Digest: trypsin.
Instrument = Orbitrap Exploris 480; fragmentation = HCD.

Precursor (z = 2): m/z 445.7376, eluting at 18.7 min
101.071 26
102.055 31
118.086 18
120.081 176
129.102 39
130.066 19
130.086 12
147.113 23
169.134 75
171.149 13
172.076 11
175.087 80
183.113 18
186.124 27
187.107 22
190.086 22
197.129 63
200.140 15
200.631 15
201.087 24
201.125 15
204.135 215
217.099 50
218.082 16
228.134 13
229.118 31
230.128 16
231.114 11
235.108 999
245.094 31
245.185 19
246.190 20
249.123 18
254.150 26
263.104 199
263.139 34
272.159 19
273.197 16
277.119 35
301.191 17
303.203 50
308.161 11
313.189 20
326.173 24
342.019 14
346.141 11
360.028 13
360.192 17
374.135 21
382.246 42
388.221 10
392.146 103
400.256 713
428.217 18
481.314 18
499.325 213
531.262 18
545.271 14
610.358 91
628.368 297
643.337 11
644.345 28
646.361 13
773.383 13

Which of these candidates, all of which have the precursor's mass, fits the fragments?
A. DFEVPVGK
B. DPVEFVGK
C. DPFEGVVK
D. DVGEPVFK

Candidate A: DFEVPVGK. How many b and y ions match? 10 for A, 4 for B, 2 for C and 2 for D.

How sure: confident, 99%
Fragment assignments: {"102.055": "immonium E", "120.081": "immonium F", "129.102": "y1-H2O", "130.086": "y1-NH3", "147.113": "y1", "169.134": "int VP-CO", "186.124": "y2-H2O", "187.107": "y2-NH3", "197.129": "int VP", "200.631": "y4²⁺", "201.125": "int EV-CO", "204.135": "y2", "229.118": "int EV", "235.108": "a2", "245.094": "b2-H2O", "249.123": "int FE-CO", "254.150": "int PVG", "263.104": "b2", "277.119": "int FE", "303.203": "y3", "308.161": "int EVP-H2O", "326.173": "int EVP", "374.135": "b3-H2O", "382.246": "y4-H2O", "388.221": "y7²⁺", "392.146": "b3", "400.256": "y4", "499.325": "y5", "610.358": "y6-H2O", "628.368": "y6"}